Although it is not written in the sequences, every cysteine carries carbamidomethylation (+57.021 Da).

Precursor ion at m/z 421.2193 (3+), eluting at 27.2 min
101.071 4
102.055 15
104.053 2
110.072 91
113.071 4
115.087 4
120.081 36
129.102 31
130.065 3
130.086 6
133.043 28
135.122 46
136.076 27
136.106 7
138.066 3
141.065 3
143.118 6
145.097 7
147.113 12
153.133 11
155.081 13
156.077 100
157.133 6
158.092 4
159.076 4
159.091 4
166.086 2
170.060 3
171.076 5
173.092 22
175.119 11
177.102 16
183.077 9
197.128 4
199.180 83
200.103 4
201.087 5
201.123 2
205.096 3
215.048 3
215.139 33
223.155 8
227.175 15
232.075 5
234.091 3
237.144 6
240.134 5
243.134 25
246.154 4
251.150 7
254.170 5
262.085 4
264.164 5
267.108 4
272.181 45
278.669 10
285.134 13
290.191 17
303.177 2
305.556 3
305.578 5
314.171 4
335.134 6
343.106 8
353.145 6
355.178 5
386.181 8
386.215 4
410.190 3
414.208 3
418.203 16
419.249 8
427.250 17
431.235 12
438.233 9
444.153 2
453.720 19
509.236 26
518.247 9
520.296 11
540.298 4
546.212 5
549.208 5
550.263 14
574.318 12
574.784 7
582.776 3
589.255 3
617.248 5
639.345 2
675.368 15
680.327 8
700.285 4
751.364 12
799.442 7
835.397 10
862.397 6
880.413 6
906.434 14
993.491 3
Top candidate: LLEACTFHK[Label:13C(6)]H (confidence 0.99)
Mods: a heavy SILAC label on K9
Calculated monoisotopic mass: 1260.6381 Da
Precursor error: -1.6 ppm
Intensity explained: 61%
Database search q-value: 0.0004
Organism: Mus musculus
Peak annotations:
* 156.077 = y1+
* 110.072 = Imm-H
* 199.180 = a2+
* 272.181 = y2-H2O+
* 120.081 = Imm-F
* 215.139 = internal-LE-CO
* 133.043 = Imm-C(cam)
* 509.236 = y8-H2O++
* 243.134 = internal-LE
* 173.092 = internal-EA-CO
* 453.720 = y7++
* 427.250 = b4+
* 290.191 = y2+
* 418.203 = y6++
* 102.055 = Imm-E
* 675.368 = y5+
* 227.175 = b2+
* 906.434 = y7+
* 285.134 = internal-FH
* 574.318 = y4+
* 520.296 = internal-TFHK[Label:13C(6)]
* 835.397 = b7+
* 518.247 = y8++
* 183.077 = internal-EA-H2O
* 386.181 = internal-TFH
* 419.249 = internal-FHK[Label:13C(6)]
* 574.784 = y9++
* 232.075 = internal-AC
* 546.212 = internal-CTFH
* 201.087 = internal-EA
* 314.171 = internal-LEA
* 262.085 = internal-CT
* 138.066 = y1-H2O+
* 234.091 = internal-CT-CO

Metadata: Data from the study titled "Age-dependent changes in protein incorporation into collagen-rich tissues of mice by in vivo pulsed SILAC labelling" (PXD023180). Species: Mus musculus. Conditions of this sample: treatment: pulsed SILAC heavy lysine diet. Protease for the digest: trypsin. The data were collected using HCD fragmentation.